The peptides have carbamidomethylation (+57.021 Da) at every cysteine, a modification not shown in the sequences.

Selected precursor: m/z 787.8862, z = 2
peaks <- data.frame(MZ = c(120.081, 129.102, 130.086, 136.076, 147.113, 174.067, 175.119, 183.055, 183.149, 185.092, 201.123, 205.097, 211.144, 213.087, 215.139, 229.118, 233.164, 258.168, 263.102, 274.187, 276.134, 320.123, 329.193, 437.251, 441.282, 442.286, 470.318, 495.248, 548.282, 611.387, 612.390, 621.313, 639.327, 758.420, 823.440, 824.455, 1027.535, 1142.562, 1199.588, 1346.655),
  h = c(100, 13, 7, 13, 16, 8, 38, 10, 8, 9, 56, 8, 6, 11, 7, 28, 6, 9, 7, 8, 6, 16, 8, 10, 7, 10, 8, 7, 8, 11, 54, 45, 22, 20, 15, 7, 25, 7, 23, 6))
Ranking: {"DLFGDGFAIW(+15.99)YVR": "90%"}
PTMs: oxidation on W10
Precursor mass error: +0.8 ppm
Share of listed intensity explained: 63%
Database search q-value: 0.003
Order not shown by the fragments: D1-L2, G6-F7, A8-I9
Fragment matches: 175.119 is y1, 274.187 is y2, 437.251 is y3, 639.327 is y4, 823.440 is y6, 1027.535 is y8, 1142.562 is y9, 1199.588 is y10, 1346.655 is y11, 229.118 is b2, 621.313 is y4-H2O, 201.123 is a2, 205.097 is int FG, 276.134 is int GFA, 320.123 is int FGD, 120.081 is imm F, 136.076 is imm Y

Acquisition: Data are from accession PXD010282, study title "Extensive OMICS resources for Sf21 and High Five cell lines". Species in the dataset: Spodoptera frugiperda and Trichoplusia ni. Experimental condition: strain: Sf21; material: cells; extract: tryptic peptides, high pH reversed-phase prefractionated; method: MaxQuant Andromeda peak list, HCD FTMS. Proteolysis: trypsin. Multiply charged fragments may be listed at their singly charged m/z, since the data were charge-deconvoluted.